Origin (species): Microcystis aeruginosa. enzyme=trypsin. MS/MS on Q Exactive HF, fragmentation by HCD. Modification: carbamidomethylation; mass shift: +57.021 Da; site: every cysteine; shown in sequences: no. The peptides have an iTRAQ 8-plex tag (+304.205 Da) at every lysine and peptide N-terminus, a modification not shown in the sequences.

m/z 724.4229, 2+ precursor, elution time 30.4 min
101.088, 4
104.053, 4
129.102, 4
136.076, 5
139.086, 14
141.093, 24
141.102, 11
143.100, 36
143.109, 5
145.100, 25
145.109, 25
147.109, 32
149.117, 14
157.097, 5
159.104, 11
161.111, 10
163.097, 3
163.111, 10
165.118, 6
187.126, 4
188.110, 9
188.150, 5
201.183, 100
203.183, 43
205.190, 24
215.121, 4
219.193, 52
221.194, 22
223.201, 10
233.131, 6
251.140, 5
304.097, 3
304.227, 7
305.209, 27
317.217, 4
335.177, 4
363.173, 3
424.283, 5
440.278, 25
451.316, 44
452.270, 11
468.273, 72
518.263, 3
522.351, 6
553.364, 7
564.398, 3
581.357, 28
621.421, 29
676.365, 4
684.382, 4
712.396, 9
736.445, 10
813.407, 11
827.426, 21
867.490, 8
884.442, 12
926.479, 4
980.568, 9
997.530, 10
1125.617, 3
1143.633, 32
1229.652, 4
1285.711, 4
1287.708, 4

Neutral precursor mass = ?
Evaluating 2 × (m/z − 1.00728) gives 1446.831 Da.

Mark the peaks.
y1 +K	451.316
y2 +L	564.398
y3 +G	621.421
y4 +D	736.445
y5 +M	867.490
y6 +L	980.568
b1 +Y	468.273
b2 +L	581.357
b3 +M	712.396
b4 +D	827.426
b5 +G	884.442
b6 +L	997.530
a1	440.278
a2	553.364
internal-MDG	304.097
M immonium	104.053
Y immonium	136.076
cleaved tag	305.209

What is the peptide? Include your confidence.
YLMDGLK
Posterior probability: 0.99
Not ruled out: none found

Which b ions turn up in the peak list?
b1, b2, b3, b4, b5 and b6.

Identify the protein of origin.
Beta sliding clamp (dnaN, B0JPW5), residues 337 to 343.